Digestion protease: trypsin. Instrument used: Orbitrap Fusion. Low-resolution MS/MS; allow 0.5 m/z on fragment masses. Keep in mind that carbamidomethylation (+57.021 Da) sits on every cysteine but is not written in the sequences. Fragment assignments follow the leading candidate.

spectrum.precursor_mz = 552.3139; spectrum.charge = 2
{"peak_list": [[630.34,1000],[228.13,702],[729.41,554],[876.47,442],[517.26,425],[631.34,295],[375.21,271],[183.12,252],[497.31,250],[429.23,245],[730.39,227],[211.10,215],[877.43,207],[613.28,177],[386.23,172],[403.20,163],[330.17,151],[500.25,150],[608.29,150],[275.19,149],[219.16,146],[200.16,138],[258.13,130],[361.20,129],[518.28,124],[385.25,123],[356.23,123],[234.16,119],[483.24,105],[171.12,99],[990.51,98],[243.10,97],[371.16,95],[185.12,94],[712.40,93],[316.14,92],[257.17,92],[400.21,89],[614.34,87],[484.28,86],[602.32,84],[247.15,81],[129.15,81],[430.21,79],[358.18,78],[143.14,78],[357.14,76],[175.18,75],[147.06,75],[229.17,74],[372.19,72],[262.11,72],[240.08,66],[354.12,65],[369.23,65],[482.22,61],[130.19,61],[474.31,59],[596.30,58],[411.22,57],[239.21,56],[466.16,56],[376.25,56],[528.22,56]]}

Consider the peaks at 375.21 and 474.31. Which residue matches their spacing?
Spacing 99.10 -> valine (V), residue mass 99.07.

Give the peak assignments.
147.06 = y1 +K, 275.19 = y2 +Q, 403.20 = y3 +Q, 517.26 = y4 +N, 630.34 = y5 +I, 729.41 = y6 +V, 876.47 = y7 +F, 990.51 = y8 +N, 228.13 = b2 +LN, 375.21 = b3 +F, 474.31 = b4 +V, 257.17 = y2-H2O, 258.13 = y2-NH3, 385.25 = y3-H2O, 386.23 = y3-NH3, 500.25 = y4-NH3, 613.28 = y5-NH3, 712.40 = y6-NH3, 211.10 = b2-NH3, 358.18 = b3-NH3, 200.16 = a2, 376.25 = b3 iso1, 518.28 = y4 iso1, 614.34 = y5-NH3 iso1, 631.34 = y5 iso1, 730.39 = y6 iso1, 877.43 = y7 iso1

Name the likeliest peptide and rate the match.
- LNFVINQQK 99%

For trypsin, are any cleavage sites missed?
It has none.

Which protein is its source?
DUF4351 domain-containing protein (Tery_3289, Q10ZC5), residues 86 to 94.

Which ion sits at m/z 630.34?
Identity of m/z 630.34: y5 - the last 5 residues (INQQK), charge 1+.